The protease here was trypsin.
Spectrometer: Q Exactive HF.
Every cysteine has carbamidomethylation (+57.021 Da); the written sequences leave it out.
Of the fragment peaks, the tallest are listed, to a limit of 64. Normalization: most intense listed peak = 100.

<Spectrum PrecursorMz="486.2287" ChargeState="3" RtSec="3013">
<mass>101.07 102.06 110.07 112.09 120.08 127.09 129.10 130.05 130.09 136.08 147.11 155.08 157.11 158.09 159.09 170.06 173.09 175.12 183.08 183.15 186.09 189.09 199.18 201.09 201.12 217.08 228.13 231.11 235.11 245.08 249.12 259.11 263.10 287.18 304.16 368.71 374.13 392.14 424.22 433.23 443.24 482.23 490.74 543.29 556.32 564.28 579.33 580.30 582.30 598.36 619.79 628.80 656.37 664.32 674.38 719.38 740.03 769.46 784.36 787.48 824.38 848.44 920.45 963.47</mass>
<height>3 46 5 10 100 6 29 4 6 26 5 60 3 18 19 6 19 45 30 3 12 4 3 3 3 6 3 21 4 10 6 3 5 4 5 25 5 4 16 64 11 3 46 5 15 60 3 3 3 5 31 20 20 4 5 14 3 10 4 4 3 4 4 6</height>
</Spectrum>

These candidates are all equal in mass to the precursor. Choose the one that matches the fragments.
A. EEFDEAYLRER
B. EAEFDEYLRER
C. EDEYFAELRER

Option: B; peptide: EAEFDEYLRER.

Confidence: very strong, 99%
Peak annotations: 102.06: a1, 112.09: imm R-NH3, 120.08: imm F, 136.08: imm Y, 157.11: y1-H2O, 158.09: y1-NH3, 173.09: a2, 175.12: y1, 183.08: b2-H2O, 201.09: b2, 217.08: int DE-CO, 235.11: int FD-CO, 245.08: int DE, 263.10: int FD, 287.18: y4 2+, 304.16: y2, 368.71: y5 2+, 374.13: int EFD-H2O, 392.14: int EFD, 424.22: y6-H2O 2+, 433.23: y6 2+, 443.24: y3-NH3, 482.23: y7-NH3 2+, 490.74: y7 2+, 556.32: y4-NH3, 564.28: y8 2+, 619.79: y9-H2O 2+, 628.80: y9 2+, 664.32: y10 2+, 719.38: y5-NH3